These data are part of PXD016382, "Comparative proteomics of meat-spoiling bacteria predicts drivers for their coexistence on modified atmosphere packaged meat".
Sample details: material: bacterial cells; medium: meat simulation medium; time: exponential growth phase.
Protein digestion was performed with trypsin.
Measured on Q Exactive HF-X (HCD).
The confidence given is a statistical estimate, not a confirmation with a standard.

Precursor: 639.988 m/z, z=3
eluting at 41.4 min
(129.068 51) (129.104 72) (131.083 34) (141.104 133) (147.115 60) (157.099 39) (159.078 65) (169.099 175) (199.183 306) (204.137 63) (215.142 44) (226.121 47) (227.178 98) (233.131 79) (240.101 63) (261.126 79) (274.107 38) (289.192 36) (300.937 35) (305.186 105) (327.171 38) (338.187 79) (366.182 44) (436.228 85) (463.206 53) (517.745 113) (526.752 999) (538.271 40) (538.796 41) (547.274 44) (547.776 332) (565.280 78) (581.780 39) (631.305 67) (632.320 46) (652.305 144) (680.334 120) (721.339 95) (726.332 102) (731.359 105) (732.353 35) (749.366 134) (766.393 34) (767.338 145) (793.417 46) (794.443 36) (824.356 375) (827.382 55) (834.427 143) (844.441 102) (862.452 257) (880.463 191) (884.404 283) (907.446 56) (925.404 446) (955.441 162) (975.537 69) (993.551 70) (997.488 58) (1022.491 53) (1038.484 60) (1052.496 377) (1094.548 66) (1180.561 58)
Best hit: EQGIHTTLITGDSEMTGK
Conf.: 0.99
Modifications: none | Calculated monoisotopic mass: 1916.9150 Da | Matched intensity: 34% | Cleavages seen: 10 of 17 | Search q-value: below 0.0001 | Protein: Cadmium-translocating P-type ATPase (cadA, A0ABS7V426) | Protein positions: 479-496 | Taxon: Leuconostoc gelidum | Precursor neutral mass: 1916.942 Da | Order not fixed by the main ion series: E1-H5, T6-L8, S13-E14
Fragment ions:
129.104 → y1-H2O
147.115 → y1
204.137 → y2
240.101 → b2-H2O
274.107 → int TGD
305.186 → y3
436.228 → y4
463.206 → y9++
538.796 → b10-H2O++
547.274 → b5-H2O
565.280 → b5
652.305 → y6
749.366 → b7-H2O
767.338 → y7
824.356 → y8
862.452 → b8-H2O
880.463 → b8
925.404 → y9
975.537 → b9-H2O
993.551 → b9
1038.484 → y10
Likely co-fragmented peptide: IIPAGTGMAEYR (2+, m/z 639.84): b2 227.178, y2 338.187, y4 538.271, y6 726.332, y7 827.382, y8 884.404, y9 955.441, y10 1052.496